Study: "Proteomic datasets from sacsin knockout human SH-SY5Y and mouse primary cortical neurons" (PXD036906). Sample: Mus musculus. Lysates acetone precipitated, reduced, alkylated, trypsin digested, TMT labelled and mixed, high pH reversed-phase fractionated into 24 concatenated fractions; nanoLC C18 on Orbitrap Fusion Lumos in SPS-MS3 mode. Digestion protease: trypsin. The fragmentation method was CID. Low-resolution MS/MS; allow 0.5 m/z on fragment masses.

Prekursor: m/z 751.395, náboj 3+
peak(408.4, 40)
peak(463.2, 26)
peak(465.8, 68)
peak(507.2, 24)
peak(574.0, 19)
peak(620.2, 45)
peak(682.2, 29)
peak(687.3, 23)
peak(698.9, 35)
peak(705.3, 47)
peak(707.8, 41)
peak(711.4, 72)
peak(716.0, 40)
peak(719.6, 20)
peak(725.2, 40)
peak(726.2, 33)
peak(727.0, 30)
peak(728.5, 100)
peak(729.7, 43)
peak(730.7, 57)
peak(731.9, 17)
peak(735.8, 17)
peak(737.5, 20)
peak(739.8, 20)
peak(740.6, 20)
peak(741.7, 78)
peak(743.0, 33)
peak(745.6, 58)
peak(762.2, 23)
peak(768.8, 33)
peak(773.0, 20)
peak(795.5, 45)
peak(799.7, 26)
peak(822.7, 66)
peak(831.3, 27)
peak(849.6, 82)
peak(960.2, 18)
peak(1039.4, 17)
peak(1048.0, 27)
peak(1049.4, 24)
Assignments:
831.3  y7
719.6  y12^2
408.4  b3^2 +[+229.1629]-K[+229.1629]ID
465.8  b4^2 +D
711.4  b8^2
1039.4  b14^2
574.0  b6-18^2 or y5
745.6  prec-18^3
ID: [+229.1629]-K[+229.1629]IDDFSQEWAAQAER
Reliability: high
Elemental formula: C94[13C]8H156N24[15N]2O31
Calculated mass: 2251.1639 Da
Matched intensity: 21%
Protein: DNA-directed RNA polymerase I subunit RPA1 (Polr1a, O35134)
Taxon: Mus musculus
Stretches of unproven order: K1-D3, F5-E8, W9-E14